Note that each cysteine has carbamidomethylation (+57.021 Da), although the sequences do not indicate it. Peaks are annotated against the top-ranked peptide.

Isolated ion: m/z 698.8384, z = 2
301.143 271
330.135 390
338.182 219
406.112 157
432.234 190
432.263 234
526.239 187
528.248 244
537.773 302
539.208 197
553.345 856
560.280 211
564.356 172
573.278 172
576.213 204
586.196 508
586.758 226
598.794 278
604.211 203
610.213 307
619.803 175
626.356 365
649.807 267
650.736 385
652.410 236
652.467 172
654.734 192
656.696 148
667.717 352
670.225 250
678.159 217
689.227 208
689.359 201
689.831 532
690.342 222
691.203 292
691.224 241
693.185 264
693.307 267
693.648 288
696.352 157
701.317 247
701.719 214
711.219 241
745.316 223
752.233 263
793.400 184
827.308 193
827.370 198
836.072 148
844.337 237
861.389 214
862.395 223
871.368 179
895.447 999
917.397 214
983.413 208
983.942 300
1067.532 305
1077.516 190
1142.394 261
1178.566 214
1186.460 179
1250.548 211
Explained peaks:
330.135: b3
553.345: y5
652.410: y6
689.831: parent-H2O 2+
827.308: b7-NH3
844.337: b7
895.447: y7
1067.532: y9
1178.566: y10-NH3
Rank 1: SNQTAY[Phospho]VPAPLR
Confidence: 0.90
PTMs: phosphorylation on Y6; Precursor error: +5.3 ppm; Explained intensity: 24%; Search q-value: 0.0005; Precursor neutral mass: 1395.662 Da; Order taken from the database: S1-Q3, T4-A5, P8-R12

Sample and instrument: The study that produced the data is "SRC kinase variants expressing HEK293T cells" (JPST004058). Derived from Homo sapiens. Recorded for this sample: strain: HEK293T; material: cell lysate; extract: TiO2 phosphopeptide enrichment. The protein sample was treated with trypsin for digestion.